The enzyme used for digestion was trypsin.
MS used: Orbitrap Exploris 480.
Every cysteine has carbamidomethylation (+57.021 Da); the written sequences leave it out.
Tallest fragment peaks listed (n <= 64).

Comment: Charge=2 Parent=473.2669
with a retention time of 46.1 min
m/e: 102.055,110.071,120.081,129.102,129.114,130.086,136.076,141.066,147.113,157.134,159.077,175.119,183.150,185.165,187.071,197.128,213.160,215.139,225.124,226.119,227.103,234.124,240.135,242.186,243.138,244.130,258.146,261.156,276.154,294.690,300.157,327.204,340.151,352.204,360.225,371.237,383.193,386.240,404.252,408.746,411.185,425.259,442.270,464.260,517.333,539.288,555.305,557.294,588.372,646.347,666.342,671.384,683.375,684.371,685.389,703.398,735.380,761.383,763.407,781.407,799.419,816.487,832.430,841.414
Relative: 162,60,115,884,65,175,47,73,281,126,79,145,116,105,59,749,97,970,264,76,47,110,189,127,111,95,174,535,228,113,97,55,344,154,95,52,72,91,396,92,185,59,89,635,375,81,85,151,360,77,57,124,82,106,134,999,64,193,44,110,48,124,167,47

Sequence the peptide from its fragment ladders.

For the precursor at m/z 473.2669 in charge state 2+, the neutral mass is 944.519 Da.

y ions in order from the C-terminus, measured from water plus a proton (19.018):
y1 147.113: +128.095 = K
y2 276.154: +129.041 = E
y3 404.252: +128.098 = K
y4 517.333: +113.081 = L/I
y5 588.372: +71.039 = A
y6 703.398: +115.026 = D
y7 816.487: +113.089 = L/I
Between the last y ion and the whole peptide (MH+): 129.04 = E

Beginning at a proton (1.007), read the b ions from the N-terminus:
b2 243.138: +242.131 = a gap consistent with E + L/I, or K + N
b(n) 799.419: +556.281 = a gap, not read here
Gap from the last b ion to MH+ - H2O: 128.10 = K

The sequence assigned to this spectrum is ELDALKEK, and its computed mass is 944.518 Da. The steps do not tell L from I, so the letters chosen there are not shown by the ladders.

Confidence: high
What each peak is:
| m/z | ion |
|---|---|
| 102.055 | a1+ |
| 129.102 | y1-H2O+ |
| 130.086 | y1-NH3+ |
| 147.113 | y1+ |
| 159.077 | int DA-CO |
| 187.071 | int DA |
| 215.139 | a2+ |
| 225.124 | b2-H2O+ |
| 242.186 | int LK |
| 243.138 | b2+ |
| 258.146 | y2-H2O+ |
| 276.154 | y2+ |
| 294.690 | y5++ |
| 300.157 | int LDA |
| 340.151 | b3-H2O+ |
| 352.204 | y6++ |
| 386.240 | y3-H2O+ |
| 404.252 | y3+ |
| 408.746 | y7++ |
| 411.185 | b4-H2O+ |
| 442.270 | int ALKE |
| 464.260 | precursor-H2O++ |
| 517.333 | y4+ |
| 588.372 | y5+ |
| 685.389 | y6-H2O+ |
| 703.398 | y6+ |
| 781.407 | b7-H2O+ |
| 799.419 | b7+ |
| 816.487 | y7+ |